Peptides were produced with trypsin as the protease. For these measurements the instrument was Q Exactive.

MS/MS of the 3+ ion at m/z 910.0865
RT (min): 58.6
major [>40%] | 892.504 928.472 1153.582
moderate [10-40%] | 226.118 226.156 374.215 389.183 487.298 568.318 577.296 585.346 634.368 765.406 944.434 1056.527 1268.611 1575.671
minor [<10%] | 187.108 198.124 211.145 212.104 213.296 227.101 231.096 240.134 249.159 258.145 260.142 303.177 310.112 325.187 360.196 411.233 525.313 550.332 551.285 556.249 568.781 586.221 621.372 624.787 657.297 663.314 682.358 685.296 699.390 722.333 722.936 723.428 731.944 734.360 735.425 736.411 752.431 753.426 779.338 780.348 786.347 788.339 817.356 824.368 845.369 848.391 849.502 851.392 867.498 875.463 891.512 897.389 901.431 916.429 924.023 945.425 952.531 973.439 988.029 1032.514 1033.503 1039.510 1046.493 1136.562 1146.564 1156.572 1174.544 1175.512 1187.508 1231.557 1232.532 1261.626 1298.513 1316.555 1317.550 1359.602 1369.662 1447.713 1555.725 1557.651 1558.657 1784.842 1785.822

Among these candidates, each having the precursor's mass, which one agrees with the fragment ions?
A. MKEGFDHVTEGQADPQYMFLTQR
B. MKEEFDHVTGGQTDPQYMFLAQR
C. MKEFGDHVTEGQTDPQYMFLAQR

Result: C, MKEFGDHVTEGQTDPQYMFLAQR.

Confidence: 99%
Assignments: 1153.58 (y9); 928.47 (y7); 765.41 (y6); 634.37 (y5); 226.12 (int. PQ); 389.18 (b3); 1575.67 (b14); 1056.53 (y8); 374.22 (y3); 944.43 (b8); 487.30 (y4); 577.30 (y9++); 1268.61 (y10); 1369.66 (y11); 1039.51 (y8-NH3); 1136.56 (y9-NH3); 258.15 (int. KE); 788.34 (b14++); 845.37 (b7); 303.18 (y2); 260.14 (b2); 1359.60 (b12); 1558.66 (b14-NH3); 568.78 (y9-NH3++); 1231.56 (b11); 198.12 (int. PQ-CO); 310.11 (int. GDH); 231.10 (int. TE); 1557.65 (b14-H2O); 973.44 (b17-H2O++); 240.13 (int. KE-H2O); 1784.84 (y15); 779.34 (b14-H2O++)